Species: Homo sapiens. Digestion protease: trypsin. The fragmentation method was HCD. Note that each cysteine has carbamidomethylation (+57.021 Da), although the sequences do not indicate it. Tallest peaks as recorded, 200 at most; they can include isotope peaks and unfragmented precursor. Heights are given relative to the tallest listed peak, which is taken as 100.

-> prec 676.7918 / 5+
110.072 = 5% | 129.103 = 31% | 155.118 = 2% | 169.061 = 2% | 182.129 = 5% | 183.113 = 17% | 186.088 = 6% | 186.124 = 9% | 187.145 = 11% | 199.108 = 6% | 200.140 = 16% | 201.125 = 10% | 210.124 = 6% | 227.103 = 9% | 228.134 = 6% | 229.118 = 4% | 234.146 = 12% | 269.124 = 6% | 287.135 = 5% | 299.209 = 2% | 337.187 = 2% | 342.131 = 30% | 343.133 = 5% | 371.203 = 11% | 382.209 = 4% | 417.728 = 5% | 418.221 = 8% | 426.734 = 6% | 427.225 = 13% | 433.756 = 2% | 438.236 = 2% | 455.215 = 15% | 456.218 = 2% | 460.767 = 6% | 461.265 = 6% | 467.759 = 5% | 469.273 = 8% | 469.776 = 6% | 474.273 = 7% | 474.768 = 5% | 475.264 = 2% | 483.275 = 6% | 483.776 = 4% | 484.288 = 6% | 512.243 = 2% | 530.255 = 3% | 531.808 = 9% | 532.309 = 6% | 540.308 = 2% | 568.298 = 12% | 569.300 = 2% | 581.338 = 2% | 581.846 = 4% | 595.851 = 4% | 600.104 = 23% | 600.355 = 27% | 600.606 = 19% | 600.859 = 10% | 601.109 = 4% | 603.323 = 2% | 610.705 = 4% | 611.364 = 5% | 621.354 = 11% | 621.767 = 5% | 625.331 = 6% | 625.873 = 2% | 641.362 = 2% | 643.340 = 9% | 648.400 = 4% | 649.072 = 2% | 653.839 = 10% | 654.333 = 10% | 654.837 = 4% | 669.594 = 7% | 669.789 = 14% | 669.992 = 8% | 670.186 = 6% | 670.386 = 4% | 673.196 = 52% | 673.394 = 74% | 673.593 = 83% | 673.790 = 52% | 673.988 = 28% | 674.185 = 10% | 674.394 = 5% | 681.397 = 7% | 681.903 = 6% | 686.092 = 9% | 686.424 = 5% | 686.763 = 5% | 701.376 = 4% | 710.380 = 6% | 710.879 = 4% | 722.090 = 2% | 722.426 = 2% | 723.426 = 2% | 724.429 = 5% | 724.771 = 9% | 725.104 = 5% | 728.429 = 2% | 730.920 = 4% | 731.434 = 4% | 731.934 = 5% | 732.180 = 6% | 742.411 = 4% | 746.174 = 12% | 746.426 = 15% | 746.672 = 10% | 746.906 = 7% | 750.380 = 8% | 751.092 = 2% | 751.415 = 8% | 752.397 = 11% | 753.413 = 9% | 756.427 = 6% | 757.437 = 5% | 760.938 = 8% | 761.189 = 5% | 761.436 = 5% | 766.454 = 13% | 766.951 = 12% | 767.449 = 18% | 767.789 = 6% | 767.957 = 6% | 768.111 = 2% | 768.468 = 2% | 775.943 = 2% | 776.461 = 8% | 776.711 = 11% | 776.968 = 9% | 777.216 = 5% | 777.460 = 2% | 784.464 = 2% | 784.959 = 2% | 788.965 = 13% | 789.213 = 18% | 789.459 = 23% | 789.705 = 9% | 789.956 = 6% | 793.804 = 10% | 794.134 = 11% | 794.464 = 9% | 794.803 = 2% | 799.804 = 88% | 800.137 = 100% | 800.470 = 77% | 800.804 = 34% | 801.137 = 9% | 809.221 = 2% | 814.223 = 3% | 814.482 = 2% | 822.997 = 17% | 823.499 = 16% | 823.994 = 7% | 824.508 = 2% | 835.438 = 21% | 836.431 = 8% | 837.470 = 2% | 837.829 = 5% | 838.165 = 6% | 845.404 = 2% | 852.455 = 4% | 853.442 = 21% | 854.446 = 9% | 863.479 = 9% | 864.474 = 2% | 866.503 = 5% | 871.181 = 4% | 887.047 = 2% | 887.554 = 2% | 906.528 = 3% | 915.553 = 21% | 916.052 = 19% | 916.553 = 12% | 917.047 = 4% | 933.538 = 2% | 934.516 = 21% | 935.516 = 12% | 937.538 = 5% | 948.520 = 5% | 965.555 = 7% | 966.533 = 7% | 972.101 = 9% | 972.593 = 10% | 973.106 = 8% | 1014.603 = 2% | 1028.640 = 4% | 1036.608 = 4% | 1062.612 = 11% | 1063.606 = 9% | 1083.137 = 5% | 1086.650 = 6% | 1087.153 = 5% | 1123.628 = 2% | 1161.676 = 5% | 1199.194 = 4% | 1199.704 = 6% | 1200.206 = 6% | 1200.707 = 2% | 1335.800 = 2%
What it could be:
1) QVIDKGQTIPEDILGKIAVSIVKALEHLHSK (confidence 0.99)
Elemental formula: C152H259N41O45
Calculated mass: 3378.9239 Da
Mass error: -0.4 ppm
Intensity explained: 66%
Cleavages seen: 23 of 30
Source protein: Dual specificity mitogen-activated protein kinase kinase 6 (MAP2K6, P52564)
Protein positions: 142-172
Protein's organism: Homo sapiens
Neutral mass: 3378.923 Da
Residues whose order the peaks leave open: Q1-V2, I3-G6, T8-I9, S20-I21, S30-K31
Annotated peaks: [(234.146, "y2"), (371.203, "y3"), (484.288, "y4"), (621.354, "y5"), (750.380, "y6"), (863.479, "y7"), (934.516, "y8"), (467.759, "y8^2"), (1062.612, "y9"), (531.808, "y9^2"), (1161.676, "y10"), (581.338, "y10^2"), (681.397, "y12^2"), (730.920, "y13^2"), (766.454, "y14^2"), (822.997, "y15^2"), (887.047, "y16^2"), (915.553, "y17^2"), (610.705, "y17^3"), (972.101, "y18^2"), (648.400, "y18^3"), (1028.640, "y19^2"), (686.092, "y19^3"), (724.429, "y20^3"), (767.449, "y21^3"), (1199.194, "y22^2"), (799.804, "y22^3"), (871.181, "y24^3"), (228.134, "b2"), (641.362, "b6"), (129.103, "y1-H2O"), (814.482, "y15-NH3^2"), (210.124, "b2-H2O"), (438.236, "b4-H2O"), (751.415, "b7-H2O"), (752.397, "b7-NH3"), (852.455, "b8-H2O"), (853.442, "b8-NH3"), (426.734, "b8-H2O^2"), (427.225, "b8-NH3^2"), (965.555, "b9-H2O"), (966.533, "b9-NH3"), (483.275, "b9-H2O^2"), (653.839, "b12-H2O^2"), (654.333, "b12-NH3^2"), (710.380, "b13-H2O^2"), (200.140, "a2"), (673.196, "p-H2O^5"), (673.394, "p-NH3^5"), (183.113, "int. SI-H2O"), (186.088, "int. GQ"), (186.124, "int. KG"), (199.108, "int. PE-CO"), (201.125, "int. SI"), (227.103, "int. PE"), (229.118, "int. ID"), (269.124, "int. GQT-H2O"), (287.135, "int. GQT"), (299.209, "int. LGK"), (342.131, "int. PED"), (455.215, "int. IPED"), (568.298, "int. PEDIL"), (110.072, "imm. H"), (343.133, "int. PED 13C"), (456.218, "int. IPED 13C"), (483.776, "b9-H2O^2 13C"), (532.309, "y9^2 13C"), (569.300, "int. PEDIL 13C"), (654.837, "b12-NH3^2 13C"), (673.593, "p-NH3^5 13C"), (673.790, "p-NH3^5 13C2"), (673.988, "p-NH3^5 13C3"), (681.903, "y12^2 13C"), (686.424, "y19^3 13C"), (686.763, "y19^3 13C2"), (710.879, "b13-H2O^2 13C"), (766.951, "y14^2 13C"), (767.789, "y21^3 13C"), (800.137, "y22^3 13C"), (800.470, "y22^3 13C2"), (800.804, "y22^3 13C3"), (823.499, "y15^2 13C"), (823.994, "y15^2 13C2"), (854.446, "b8-NH3 13C"), (887.554, "y16^2 13C"), (916.052, "y17^2 13C"), (916.553, "y17^2 13C2"), (917.047, "y17^2 13C3"), (935.516, "y8 13C"), (1063.606, "y9 13C"), (1199.704, "y22^2 13C"), (1200.206, "y22^2 13C2"), (1200.707, "y22^2 13C3")]